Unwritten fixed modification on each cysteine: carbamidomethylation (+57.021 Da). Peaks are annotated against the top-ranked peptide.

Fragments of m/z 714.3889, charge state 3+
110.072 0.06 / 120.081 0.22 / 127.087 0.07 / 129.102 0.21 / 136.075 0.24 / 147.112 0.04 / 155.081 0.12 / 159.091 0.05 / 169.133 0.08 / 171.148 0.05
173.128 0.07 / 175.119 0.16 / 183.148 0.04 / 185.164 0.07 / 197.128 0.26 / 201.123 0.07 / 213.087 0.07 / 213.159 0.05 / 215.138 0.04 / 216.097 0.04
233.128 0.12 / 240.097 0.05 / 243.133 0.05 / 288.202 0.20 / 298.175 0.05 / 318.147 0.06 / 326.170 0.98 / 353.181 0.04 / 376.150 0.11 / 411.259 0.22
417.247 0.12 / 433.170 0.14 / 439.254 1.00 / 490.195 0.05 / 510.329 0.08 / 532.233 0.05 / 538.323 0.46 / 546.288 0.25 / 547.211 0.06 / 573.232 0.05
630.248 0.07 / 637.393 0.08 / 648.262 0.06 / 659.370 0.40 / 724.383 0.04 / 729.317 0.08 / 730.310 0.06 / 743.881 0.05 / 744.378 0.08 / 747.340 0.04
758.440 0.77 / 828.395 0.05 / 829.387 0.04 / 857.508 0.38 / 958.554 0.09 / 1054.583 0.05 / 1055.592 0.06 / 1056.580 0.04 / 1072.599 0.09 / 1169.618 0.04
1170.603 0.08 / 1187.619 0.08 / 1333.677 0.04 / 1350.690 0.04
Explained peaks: 439.25 (b(4)), 326.17 (b(3)), 758.44 (y(6)), 538.32 (b(5)), 659.37 (y(5)), 857.51 (y(7)), 197.13 (b(2)), 546.29 (y(4)), 136.08 (imm Y), 411.26 (a(4)), 288.20 (y(2)), 175.12 (y(1)), 433.17 (GPYD internal), 417.25 (y(3)), 155.08 (GP internal), 376.15 (PYD internal), 958.55 (y(8)), 1072.60 (y(9)), 1170.60 (y(10)-NH3), 744.38 (y(13)-NH3²⁺), 1187.62 (y(10)), 510.33 (a(5)), 169.13 (a(2)), 637.39 (b(6)), 127.09 (GP-CO internal), 173.13 (TV-CO internal), 185.16 (LV-CO internal), 201.12 (TV internal), 318.15 (GPY internal), 1055.59 (y(9)-H2O M+1), 243.13 (EL internal), 298.18 (a(3)), 490.20 (PYDN internal), 743.88 (y(13)-H2O²⁺), 1054.58 (y(9)-H2O), 213.16 (LV internal), 1169.62 (y(10)-H2O), 215.14 (EL-CO internal), 216.10 (NT internal), 1350.69 (y(11))
Putative IDs:
- (+26.02)-LGELVVGPYDNTVVLEELR (good, 90%)
Mods: an acetaldehyde adduct on the N-terminus | Monoisotopic mass: 2140.1416 Da | Mass error: +1.5 ppm | Share of listed intensity explained: 82%

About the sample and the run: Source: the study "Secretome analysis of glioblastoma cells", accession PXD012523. This one is from Homo sapiens. Conditions of this sample: strain: LN308 glioblastoma cell line; material: conditioned medium (secretome); medium: serum-free DMEM; extract: ethanol-precipitated proteins, tryptic digest. The proteins were cleaved with trypsin. Acquisition details: instrument Q Exactive, fragmentation HCD.